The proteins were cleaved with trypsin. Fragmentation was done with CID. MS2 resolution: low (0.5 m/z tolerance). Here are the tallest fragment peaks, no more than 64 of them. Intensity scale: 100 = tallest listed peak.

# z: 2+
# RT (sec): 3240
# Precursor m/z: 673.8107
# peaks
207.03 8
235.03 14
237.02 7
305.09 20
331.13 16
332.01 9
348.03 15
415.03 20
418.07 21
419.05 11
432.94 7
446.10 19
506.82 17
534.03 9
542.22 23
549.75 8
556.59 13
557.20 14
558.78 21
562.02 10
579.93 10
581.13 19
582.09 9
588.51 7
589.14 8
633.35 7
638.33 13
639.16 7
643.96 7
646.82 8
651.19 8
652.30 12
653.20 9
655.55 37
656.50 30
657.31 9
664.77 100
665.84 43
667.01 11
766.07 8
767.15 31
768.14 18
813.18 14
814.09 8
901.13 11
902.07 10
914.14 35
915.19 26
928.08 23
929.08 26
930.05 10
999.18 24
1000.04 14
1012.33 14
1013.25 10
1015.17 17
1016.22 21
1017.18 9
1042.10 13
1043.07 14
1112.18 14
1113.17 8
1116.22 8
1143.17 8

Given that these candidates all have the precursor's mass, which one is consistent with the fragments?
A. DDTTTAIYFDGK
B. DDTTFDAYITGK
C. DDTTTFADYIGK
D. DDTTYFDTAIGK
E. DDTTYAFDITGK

Answer B: DDTTFDAYITGK. In terms of matched b and y ions, the counts are 9 for A, 16 for B, 9 for C, 7 for D and 13 for E.

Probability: 0.99
Identified fragments: 305.09 is y3 | 418.07 is y4 | 581.13 is y5 | 652.30 is y6 | 767.15 is y7 | 914.14 is y8 | 1015.17 is y9 | 1116.22 is y10 | 558.78 is y10(2+) | 432.94 is b4 | 579.93 is b5 | 766.07 is b7 | 929.08 is b8 | 1042.10 is b9 | 1143.17 is b10 | 549.75 is y10-H2O(2+) | 415.03 is b4-H2O | 562.02 is b5-H2O | 664.77 is precursor-H2O(2+) | 582.09 is y5 isotope | 768.14 is y7 isotope | 915.19 is y8 isotope | 930.05 is b8 isotope